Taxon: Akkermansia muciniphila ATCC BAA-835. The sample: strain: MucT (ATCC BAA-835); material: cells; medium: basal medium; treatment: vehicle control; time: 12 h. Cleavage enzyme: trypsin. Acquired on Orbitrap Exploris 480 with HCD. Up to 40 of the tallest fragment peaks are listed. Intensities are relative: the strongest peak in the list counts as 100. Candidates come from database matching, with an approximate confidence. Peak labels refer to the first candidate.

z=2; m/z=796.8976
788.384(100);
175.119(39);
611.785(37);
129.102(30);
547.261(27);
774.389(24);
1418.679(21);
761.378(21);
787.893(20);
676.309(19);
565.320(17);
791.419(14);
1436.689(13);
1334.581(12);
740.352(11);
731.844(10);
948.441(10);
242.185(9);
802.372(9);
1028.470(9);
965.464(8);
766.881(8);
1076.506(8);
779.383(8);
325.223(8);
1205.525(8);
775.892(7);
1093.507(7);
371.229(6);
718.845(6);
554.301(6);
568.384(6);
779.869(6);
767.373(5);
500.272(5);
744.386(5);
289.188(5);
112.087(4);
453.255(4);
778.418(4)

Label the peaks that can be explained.
Imm-R-NH3: 112.087
y1: 175.119
b2: 242.185
b3: 371.229
b4: 500.272
y8++: 547.261
y4: 565.320
y9++: 611.785
y10++: 676.309
y11-NH3++: 731.844
y11++: 740.352
y6-NH3: 774.389
precursor-H2O++: 787.893
precursor-NH3++: 788.384
y6: 791.419
b6: 802.372
y7-NH3: 948.441
y7: 965.464
b8: 1028.470
y8-NH3: 1076.506
y8: 1093.507
y9-NH3: 1205.525
y10-NH3: 1334.581
b11: 1418.679

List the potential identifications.
LKEEQC(pam)PEAYRR, probability 0.90

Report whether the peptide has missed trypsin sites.
2, namely after K2 and R11.